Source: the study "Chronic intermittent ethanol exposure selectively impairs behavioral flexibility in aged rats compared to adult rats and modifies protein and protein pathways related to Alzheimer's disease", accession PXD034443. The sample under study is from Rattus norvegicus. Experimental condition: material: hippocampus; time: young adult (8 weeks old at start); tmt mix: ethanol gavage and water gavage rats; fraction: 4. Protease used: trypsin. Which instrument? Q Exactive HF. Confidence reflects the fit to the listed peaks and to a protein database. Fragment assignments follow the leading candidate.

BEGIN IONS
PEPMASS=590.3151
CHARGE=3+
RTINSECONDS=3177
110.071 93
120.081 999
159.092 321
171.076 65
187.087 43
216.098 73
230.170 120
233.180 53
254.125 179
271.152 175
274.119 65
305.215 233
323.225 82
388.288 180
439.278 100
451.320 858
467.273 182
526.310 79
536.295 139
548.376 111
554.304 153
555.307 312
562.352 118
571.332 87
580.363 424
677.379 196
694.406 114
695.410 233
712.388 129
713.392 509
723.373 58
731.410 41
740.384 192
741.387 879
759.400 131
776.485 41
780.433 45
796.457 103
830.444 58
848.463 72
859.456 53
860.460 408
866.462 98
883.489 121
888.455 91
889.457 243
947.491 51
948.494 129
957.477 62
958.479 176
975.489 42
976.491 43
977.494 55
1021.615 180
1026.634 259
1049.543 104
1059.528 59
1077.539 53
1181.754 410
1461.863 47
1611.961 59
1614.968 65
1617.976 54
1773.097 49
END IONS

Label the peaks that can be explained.
120.081 = immonium F, 741.387 = y10-NH3++, 451.320 = y1, 580.363 = y2, 159.092 = immonium W, 305.215 = intact tag, 677.379 = y3-NH3, 740.384 = b6, 467.273 = b4, 254.125 = b2-NH3, 271.152 = b2, 554.304 = b5, 536.295 = b5-H2O, 712.388 = a6, 562.352 = y2-H2O, 694.406 = y3, 439.278 = a4, 526.310 = a5, 216.098 = internal TN, 274.119 = internal SW

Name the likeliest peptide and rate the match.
{"NRPVSWFSTNEK(+304.21)": 0.99}

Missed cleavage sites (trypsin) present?
No site was missed.